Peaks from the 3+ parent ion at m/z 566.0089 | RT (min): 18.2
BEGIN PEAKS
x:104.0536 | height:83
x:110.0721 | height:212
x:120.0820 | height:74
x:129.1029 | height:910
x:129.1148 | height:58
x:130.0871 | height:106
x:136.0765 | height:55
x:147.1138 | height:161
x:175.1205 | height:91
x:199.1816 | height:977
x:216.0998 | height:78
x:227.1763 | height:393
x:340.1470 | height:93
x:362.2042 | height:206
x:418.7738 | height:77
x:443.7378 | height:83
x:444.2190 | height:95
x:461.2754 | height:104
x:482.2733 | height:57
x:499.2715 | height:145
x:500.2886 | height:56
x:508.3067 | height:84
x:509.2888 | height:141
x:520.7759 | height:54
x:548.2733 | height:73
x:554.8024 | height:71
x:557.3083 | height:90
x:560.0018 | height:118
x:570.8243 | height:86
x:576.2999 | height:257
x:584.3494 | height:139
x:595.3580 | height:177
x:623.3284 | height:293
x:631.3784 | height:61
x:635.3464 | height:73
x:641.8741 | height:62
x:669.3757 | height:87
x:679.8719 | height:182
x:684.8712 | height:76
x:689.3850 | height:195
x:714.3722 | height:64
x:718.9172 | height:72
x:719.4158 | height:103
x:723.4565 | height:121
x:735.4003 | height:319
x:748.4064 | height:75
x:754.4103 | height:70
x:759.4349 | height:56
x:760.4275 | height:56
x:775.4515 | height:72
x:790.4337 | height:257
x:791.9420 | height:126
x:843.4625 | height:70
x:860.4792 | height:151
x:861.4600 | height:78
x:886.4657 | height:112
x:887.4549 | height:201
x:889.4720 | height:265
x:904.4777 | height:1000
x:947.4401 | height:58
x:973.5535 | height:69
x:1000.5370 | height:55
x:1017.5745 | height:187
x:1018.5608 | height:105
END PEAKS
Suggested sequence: RPEVLKIDEEKVLK
Reliability: very likely
Could also be: none
Mods: none | Monoisotopic mass: 1694.9931 Da | Precursor mass error: +6.9 ppm | Precursor neutral mass: 1695.005 Da
Fragment ions: y1 at 147.1138; y7 at 860.4792; y8 at 973.5535; b4 at 482.2733; b5 at 595.3580; b6 at 723.4565; b7++ at 418.7738; b11++ at 669.3757; b12++ at 718.9172; b13++ at 775.4515; y1-H2O at 129.1029; y1-NH3 at 130.0871; y7-NH3 at 843.4625; a1 at 129.1148; prec-H2O+++ at 560.0018; b12++ isotope at 719.4158

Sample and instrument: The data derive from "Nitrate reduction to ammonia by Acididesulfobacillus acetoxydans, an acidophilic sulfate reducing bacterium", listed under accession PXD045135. organism=Acididesulfobacillus acetoxydans. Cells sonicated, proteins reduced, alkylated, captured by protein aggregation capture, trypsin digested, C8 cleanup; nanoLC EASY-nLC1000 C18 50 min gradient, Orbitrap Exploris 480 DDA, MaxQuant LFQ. Sample details: strain: DSM 29876; material: cells; medium: anoxic basal medium with glycerol and yeast extract; time: mid-exponential phase; treatment: nitrate as electron acceptor (20 mM nitrate). The peptides result from digestion with trypsin. MS2 spectra: HCD, acquired on Orbitrap Exploris 480.